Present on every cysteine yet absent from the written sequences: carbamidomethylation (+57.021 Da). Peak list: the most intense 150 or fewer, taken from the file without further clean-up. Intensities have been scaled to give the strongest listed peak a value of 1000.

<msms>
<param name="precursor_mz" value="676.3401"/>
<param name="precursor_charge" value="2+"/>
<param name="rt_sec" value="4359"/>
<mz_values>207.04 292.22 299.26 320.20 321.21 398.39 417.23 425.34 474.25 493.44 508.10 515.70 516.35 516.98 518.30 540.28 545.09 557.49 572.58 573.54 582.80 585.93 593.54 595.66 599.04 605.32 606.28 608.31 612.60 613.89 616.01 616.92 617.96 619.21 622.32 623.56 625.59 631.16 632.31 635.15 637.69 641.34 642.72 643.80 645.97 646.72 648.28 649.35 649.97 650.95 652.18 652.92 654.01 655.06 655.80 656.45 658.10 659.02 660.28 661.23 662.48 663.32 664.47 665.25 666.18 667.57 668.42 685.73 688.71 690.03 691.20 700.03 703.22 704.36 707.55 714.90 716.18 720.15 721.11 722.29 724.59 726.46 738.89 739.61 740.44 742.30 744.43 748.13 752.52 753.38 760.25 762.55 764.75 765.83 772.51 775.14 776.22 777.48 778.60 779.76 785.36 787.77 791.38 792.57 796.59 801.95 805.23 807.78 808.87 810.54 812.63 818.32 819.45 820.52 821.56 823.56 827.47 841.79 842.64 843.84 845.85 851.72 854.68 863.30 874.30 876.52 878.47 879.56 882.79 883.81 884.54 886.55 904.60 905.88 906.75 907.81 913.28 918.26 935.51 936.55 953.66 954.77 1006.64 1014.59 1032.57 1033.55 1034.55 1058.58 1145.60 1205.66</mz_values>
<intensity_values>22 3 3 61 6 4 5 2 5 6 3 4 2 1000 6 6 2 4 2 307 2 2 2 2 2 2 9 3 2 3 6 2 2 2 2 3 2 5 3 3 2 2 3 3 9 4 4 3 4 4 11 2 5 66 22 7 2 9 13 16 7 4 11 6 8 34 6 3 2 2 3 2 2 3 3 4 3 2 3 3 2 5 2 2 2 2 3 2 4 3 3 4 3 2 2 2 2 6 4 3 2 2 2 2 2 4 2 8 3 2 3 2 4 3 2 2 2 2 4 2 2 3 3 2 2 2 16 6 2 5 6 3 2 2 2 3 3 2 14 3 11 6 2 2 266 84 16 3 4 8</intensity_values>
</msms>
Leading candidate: [Carbamyl]-YLPGPLQDMFK
Confidence in the match: weak, 40%
Annotated peaks: 516.98 y9++; 573.54 y10++; 1032.57 y9+; 1033.55 y9+ 13C; 320.20 b2+; 667.57 precursor-H2O++; 207.04 b1+

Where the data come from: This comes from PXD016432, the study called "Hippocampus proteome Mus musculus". Material from Mus musculus was analysed. Protease: trypsin. Measured on Orbitrap Fusion ETD (CID). Fragments were measured at unit resolution, so match them within 0.5 m/z.